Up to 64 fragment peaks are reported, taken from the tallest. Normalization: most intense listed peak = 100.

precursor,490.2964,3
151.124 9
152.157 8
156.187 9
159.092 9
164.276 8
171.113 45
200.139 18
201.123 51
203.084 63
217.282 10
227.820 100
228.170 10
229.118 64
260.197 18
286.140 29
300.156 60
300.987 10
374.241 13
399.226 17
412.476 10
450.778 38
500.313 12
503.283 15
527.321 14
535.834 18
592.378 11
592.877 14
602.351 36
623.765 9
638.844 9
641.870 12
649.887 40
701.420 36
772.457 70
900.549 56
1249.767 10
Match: GIDLAVKAVVENIK, confident, 99%
Modifications: none; Formula: C66H117N17O20; Monoisotopic mass: 1467.8661 Da; Precursor error: +0.9 ppm; Bond coverage: 11 of 13; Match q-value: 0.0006; Order taken from the database: G1-I2, I13-K14
Peaks accounted for: b2 = 171.113, internal KA = 200.139, internal ID-CO = 201.123, internal VK = 228.170, internal ID = 229.118, y2 = 260.197, b3 = 286.140, internal DLA = 300.156, y3 = 374.241, b4 = 399.226, y8++ = 450.778, y9++ = 500.313, y4 = 503.283, y10-NH3++ = 527.321, y10++ = 535.834, y11++ = 592.378, y11++ isotope = 592.877, y5 = 602.351, y12++ = 649.887, y6 = 701.420, y7 = 772.457, y8 = 900.549

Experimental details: Proteolytic enzyme: trypsin. The instrument was Orbitrap Exploris 240.